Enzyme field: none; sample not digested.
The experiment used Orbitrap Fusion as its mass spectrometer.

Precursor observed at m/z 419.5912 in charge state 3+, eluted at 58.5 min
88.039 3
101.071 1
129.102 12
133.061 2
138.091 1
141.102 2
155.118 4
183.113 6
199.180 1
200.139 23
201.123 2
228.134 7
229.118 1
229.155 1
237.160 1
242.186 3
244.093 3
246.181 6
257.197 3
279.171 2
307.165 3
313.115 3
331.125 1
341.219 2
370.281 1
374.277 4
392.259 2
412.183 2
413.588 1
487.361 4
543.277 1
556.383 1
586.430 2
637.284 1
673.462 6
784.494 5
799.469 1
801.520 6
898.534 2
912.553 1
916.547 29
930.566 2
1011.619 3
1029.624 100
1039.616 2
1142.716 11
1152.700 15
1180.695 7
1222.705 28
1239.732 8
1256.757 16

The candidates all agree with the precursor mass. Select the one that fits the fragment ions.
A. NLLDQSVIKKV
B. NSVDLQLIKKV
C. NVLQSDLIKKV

NLLDQSVIKKV, option A. Tally of matched b and y ions: 11 for A, 4 for B and 5 for C.

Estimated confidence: 99%
Fragment annotation: 88.039 immonium D | 101.071 immonium Q | 200.139 a2+ | 201.123 int(LD-CO) | 228.134 b2+ | 229.118 int(LD) | 229.155 y2-NH3+ | 242.186 int(IK) | 244.093 int(DQ) | 246.181 y2+ | 257.197 int(KK) | 313.115 int(DQS-H2O) | 331.125 int(DQS) | 341.219 b3+ | 370.281 int(IKK) | 374.277 y3+ | 392.259 y7-H2O++ | 413.588 precursor-H2O+++ | 487.361 y4+ | 586.430 y5+ | 673.462 y6+ | 784.494 y7-NH3+ | 801.520 y7+ | 898.534 y8-H2O+ | 916.547 y8+ | 1011.619 y9-H2O+ | 1029.624 y9+ | 1142.716 y10+ | 1256.757 precursor+